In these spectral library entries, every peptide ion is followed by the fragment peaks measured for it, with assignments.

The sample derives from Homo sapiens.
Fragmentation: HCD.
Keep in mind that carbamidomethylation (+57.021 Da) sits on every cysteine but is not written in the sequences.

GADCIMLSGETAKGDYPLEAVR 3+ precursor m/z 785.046
101.071; 221 (a2)
102.055; 83 (E immonium)
104.053; 66 (M immonium)
110.072; 85
120.081; 171
129.066; 276 (b2)
129.102; 316
133.043; 150 (C(cam) immonium)
133.061; 126
136.076; 247 (Y immonium)
137.117; 85
143.118; 116 (AV-28 internal)
147.113; 77
159.092; 58
169.134; 49
171.113; 87 (AV internal)
173.128; 74 (LS-28 internal)
175.119; 165 (y1)
185.128; 87
185.165; 99
187.143; 62
197.129; 85
199.181; 66
200.140; 68 (AK internal)
201.124; 121 (LS internal)
213.159; 72
215.139; 165
223.109; 49
227.175; 62
240.098; 155
242.150; 80
244.093; 204 (b3)
244.129; 50
246.127; 88
258.108; 207
261.119; 239
274.126; 98
276.065; 186 (DC internal)
284.197; 232
298.140; 95
311.173; 55
313.114; 203
339.166; 59
342.704; 53 (y6^2)
345.225; 64 (y3)
357.178; 78
389.146; 85 (DCI internal)
395.147; 75
398.204; 78
404.123; 173 (b4)
409.172; 60
426.199; 115
443.253; 80
446.185; 50
489.214; 93 (a5)
494.216; 108
517.208; 130 (b5)
522.267; 73
571.268; 58
574.301; 62
628.343; 180
637.323; 95
648.249; 53 (b6)
660.351; 84 (y12^2)
663.322; 54
667.308; 66
684.406; 239 (y6)
690.332; 58
712.896; 55
715.912; 58
741.371; 55
753.384; 274 (y14^2)
775.377; 103
777.866; 60
780.398; 50
788.392; 51 (y15-17^2)
791.404; 63
796.900; 610 (y15^2)
804.396; 49
844.453; 51
847.472; 184 (y7)
853.442; 526 (y16^2)
860.415; 133
897.421; 51
909.957; 73 (y17-18^2)
918.962; 1000 (y17^2)
961.459; 190
962.477; 162
975.505; 356 (y18^2)
976.986; 81
991.459; 50
999.959; 161
1011.494; 53
1019.517; 319 (y9)
1055.514; 147 (y19^2)
1074.547; 86
1113.018; 90
1147.613; 106 (y10)
1218.651; 58 (y11)
1219.635; 69
Estimated confidence: confident, 99%